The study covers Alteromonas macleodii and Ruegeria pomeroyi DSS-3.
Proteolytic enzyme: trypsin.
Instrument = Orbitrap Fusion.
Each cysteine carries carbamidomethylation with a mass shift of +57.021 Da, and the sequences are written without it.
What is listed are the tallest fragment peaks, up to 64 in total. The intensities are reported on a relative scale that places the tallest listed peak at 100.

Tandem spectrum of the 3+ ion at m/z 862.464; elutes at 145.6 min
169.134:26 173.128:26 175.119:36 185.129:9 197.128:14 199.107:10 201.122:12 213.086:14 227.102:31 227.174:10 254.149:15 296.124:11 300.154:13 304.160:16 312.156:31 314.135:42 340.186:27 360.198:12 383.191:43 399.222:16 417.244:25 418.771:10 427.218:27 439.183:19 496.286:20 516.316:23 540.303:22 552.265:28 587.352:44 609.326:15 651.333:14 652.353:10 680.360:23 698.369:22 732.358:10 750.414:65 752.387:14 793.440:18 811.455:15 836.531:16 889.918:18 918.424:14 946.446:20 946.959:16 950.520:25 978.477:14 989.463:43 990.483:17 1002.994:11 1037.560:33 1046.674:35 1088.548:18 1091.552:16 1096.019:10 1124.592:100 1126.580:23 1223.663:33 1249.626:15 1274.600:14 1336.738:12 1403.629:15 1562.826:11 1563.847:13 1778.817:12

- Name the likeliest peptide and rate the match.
  ASLPTDILPDPELVSSSLYAVLER (confidence 0.99)

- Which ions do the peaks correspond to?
  y1 = 175.12 | b3-H2O = 254.15 | int. PTD-H2O = 296.12 | y2 = 304.16 | int. PTD = 314.14 | int. PEL = 340.19 | int. SLPT = 399.22 | y3 = 417.24 | int. LPTD = 427.22 | int. PDPE = 439.18 | y4 = 516.32 | int. PTDIL = 540.30 | int. PDPEL = 552.27 | y5 = 587.35 | int. PDPELV = 651.33 | b7-H2O = 680.36 | b7 = 698.37 | y6 = 750.41 | b8-H2O = 793.44 | b8 = 811.46 | y8 = 950.52 | y9 = 1037.56 | y10 = 1124.59 | y11 = 1223.66 | b12 = 1249.63 | y12 = 1336.74 | y14 = 1562.83
Further peaks fit a co-eluting peptide: SLPVDAIIFDLEDAVAADEKDNAR (3+, m/z 863.09): b2 = 201.12 | y3 = 360.20 | y6 = 732.36 | y8 = 918.42 | y9 = 989.46 | y12 = 1274.60 | y13 = 1403.63 | y16 = 1778.82